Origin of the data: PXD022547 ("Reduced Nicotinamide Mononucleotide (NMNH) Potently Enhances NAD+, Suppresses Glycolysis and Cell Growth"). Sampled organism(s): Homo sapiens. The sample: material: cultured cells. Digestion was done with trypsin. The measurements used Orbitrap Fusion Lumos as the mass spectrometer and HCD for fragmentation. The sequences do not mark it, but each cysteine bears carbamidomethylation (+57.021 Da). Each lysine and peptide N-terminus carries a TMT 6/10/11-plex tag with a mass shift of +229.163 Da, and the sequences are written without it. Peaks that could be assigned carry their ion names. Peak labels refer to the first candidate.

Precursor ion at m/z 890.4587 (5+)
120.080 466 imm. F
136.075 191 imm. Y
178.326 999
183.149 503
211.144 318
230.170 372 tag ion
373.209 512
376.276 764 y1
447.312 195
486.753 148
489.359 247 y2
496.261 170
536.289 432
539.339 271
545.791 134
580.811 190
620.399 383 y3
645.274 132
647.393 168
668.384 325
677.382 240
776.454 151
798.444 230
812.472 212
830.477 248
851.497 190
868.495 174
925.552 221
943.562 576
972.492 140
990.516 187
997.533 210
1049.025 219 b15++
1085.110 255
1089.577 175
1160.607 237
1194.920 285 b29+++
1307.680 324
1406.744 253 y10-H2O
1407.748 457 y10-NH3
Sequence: NNASTDYDLSDKSINPLGGFVHYGEVTNDFVMLK, 60%